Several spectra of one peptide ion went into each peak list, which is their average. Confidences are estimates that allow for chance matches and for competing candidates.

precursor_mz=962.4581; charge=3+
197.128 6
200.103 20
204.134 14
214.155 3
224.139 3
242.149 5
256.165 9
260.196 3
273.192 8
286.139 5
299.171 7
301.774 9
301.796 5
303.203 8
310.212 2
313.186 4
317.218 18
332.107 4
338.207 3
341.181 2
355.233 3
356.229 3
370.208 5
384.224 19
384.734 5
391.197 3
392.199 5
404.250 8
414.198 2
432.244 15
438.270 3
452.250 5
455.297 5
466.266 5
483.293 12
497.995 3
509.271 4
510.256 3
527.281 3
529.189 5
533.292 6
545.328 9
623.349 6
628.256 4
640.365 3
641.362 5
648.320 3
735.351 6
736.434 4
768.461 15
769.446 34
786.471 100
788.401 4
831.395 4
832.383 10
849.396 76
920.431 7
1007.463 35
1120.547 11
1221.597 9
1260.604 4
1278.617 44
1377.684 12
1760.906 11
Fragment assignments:
ion	m/z
y8	849.396
y13	1278.617
y10	1007.463
int AIAQ	384.224
y2	204.134
y14	1377.684
y11	1120.547
y18	1760.906
int AIA	256.165
y12	1221.597
y3	303.203
y4	404.250
y9	920.431
int AQV	299.171
y5	533.292
y7	735.351
int SDE	332.107
y13-H2O	1260.604
int IAQ	313.186
y6	648.320
Best match: ALS[+79.9663]VPC[+57.0215]SDSKAIAQVGTISANSDETVGK
Est. probability: 55%
Runners-up: ALSVPC[+57.0215]S[+79.9663]DSKAIAQVGTISANSDETVGK, 25%; ALSVPC[+57.0215]SDS[+79.9663]KAIAQVGTISANSDETVGK, 15%
The site of the modification is ambiguous.
Source protein: Chaperonin GroEL (groEL, P0A6F5)

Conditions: The sample derives from Escherichia coli. Fragmentation method: HCD.